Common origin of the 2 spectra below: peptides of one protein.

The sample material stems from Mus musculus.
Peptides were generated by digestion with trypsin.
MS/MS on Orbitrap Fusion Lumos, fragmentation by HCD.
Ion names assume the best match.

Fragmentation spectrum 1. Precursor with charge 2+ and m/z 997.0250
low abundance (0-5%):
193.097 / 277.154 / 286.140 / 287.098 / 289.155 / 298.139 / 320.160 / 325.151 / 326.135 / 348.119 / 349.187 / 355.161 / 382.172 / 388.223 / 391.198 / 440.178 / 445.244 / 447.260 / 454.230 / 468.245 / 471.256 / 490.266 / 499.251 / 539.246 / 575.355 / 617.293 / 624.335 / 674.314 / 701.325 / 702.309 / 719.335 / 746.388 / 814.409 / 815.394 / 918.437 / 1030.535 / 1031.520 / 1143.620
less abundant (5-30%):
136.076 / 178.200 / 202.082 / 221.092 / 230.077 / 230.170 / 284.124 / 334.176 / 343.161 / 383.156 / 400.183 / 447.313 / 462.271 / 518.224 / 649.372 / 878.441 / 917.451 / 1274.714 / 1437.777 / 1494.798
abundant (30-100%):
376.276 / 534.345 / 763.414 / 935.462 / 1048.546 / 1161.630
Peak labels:
- 376.28: y(1)
- 447.31: y(2)
- 534.35: y(3)
- 649.37: y(4)
- 763.41: y(5)
- 878.44: y(6)
- 935.46: y(7)
- 1048.55: y(8)
- 1161.63: y(9)
- 1274.71: y(10)
- 1437.78: y(11)
- 1494.80: y(12)
- 230.08: b(2)
- 343.16: b(3)
- 400.18: b(4)
- 499.25: b(5)
- 719.34: b(7)
- 746.39: y(5)-17
- 917.45: y(7)-18
- 918.44: y(7)-17
- 1030.54: y(8)-18
- 1031.52: y(8)-17
- 1143.62: y(9)-18
- 325.15: b(3)-18
- 326.14: b(3)-17
- 382.17: b(4)-18
- 383.16: b(4)-17
- 539.25: b(6)-17
- 701.33: b(7)-18
- 702.31: b(7)-17
- 814.41: b(8)-18
- 815.39: b(8)-17
- 202.08: a(2)
- 471.26: a(5)
- 193.10: internal-GY-28
- 221.09: internal-GY
- 277.15: internal-YL
- 286.14: internal-DLG
- 287.10: internal-GDN
- 320.16: internal-VGY
- 334.18: internal-GYL
- 447.26: internal-GYLL
- 136.08: imm Y
- 230.17: cleaved tag
Possible identities: {"NDLGVGYLLLGDNDSAK(tmt)": "very strong"}

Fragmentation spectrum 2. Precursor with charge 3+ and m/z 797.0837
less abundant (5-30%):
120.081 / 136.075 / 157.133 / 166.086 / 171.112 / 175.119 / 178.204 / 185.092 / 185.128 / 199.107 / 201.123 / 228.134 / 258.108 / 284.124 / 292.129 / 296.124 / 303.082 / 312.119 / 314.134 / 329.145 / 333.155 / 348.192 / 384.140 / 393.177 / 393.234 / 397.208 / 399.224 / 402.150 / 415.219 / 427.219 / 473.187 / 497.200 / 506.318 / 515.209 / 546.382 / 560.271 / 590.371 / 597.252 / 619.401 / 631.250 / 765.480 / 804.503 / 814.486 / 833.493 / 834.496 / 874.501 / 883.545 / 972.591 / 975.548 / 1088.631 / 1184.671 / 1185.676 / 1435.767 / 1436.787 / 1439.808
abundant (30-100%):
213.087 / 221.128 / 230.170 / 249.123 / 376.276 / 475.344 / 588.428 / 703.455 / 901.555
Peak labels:
- 376.28: y(1)
- 475.34: y(2)
- 588.43: y(3)
- 703.46: y(4)
- 804.50: y(5)
- 901.56: y(6)
- 972.59: y(7)
- 1184.67: y(9)
- 185.13: b(2)
- 415.22: b(4)
- 883.55: y(6)-18
- 397.21: b(4)-18
- 560.27: b(5)-18
- 157.13: a(2)
- 171.11: internal-PT-28
- 185.09: internal-PD-28
- 199.11: internal-PT
- 213.09: internal-PD
- 258.11: internal-QE
- 284.12: internal-PDA
- 292.13: internal-YQ
- 296.12: internal-PTD-18
- 314.13: internal-PTD
- 329.15: internal-QEA
- 393.18: internal-TYQ
- 427.22: internal-PTDL
- 597.25: internal-PDAPTD
- 136.08: imm Y
- 230.17: cleaved tag
- 1185.68: y(9) iso1
Possible identities: {"AIETYQEAADLPDAPTDLVK(tmt)": "very strong"}

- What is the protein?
  Aspartyl/asparaginyl beta-hydroxylase (Asph, Q8BSY0).

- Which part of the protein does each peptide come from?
  AIETYQEAADLPDAPTDLVK (384-403), NDLGVGYLLLGDNDSAK (441-457).

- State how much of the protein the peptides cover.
  Covered residues: 37/741 (5%).